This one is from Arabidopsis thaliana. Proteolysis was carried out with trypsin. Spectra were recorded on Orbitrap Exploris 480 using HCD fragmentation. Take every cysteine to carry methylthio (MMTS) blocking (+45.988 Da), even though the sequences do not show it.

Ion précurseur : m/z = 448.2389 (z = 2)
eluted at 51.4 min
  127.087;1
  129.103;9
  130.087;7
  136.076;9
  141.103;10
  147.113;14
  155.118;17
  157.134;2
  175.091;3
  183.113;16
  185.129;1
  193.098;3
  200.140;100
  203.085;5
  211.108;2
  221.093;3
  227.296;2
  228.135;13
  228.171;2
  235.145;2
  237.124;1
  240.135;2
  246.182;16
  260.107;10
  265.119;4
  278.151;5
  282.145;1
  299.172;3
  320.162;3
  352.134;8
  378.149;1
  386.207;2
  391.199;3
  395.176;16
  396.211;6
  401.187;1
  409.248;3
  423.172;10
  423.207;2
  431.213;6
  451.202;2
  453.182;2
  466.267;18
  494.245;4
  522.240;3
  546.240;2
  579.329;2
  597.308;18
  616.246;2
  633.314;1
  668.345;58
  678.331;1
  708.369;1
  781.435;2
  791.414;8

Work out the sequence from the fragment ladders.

The precursor appears at m/z 448.2389 with charge 2+; its neutral mass is 894.463 Da.

In the y series, reading runs from the C-terminus and begins at water plus a proton (19.018):
y1 147.113: +128.095 = K
y2 246.182: +99.069 = V
y3 409.248: +163.066 = Y
y4 466.267: +57.019 = G
y5 597.308: +131.041 = M
y6 668.345: +71.037 = A
y7 781.435: +113.090 = L/I
How far from the last y ion to MH+? 114.04 = N

b ladder from the N-terminus, baseline proton = 1.007:
b2 228.135: +227.128 = a gap that fits A + R, or L/I + N, or Q + V (order open)
b3 299.172: +71.037 = A

The peptide NIAMGYVK is the match, with a theoretical mass of 894.463 Da. Note that the steps do not separate L from I.

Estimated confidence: 99%
Ions assigned:
129.103	y1-H2O
130.087	y1-NH3
136.076	immonium Y
147.113	y1
157.134	internal IA-CO
175.091	internal AM-CO
185.129	internal IA
193.098	internal GY-CO
200.140	a2
203.085	internal AM
211.108	b2-NH3
221.093	internal GY
228.135	b2
228.171	y2-H2O
246.182	y2
260.107	internal AMG
282.145	b3-NH3
299.172	b3
320.162	internal GYV
352.134	internal MGY
409.248	y3
423.172	internal AMGY
451.202	internal MGYV
466.267	y4
597.308	y5
668.345	y6
781.435	y7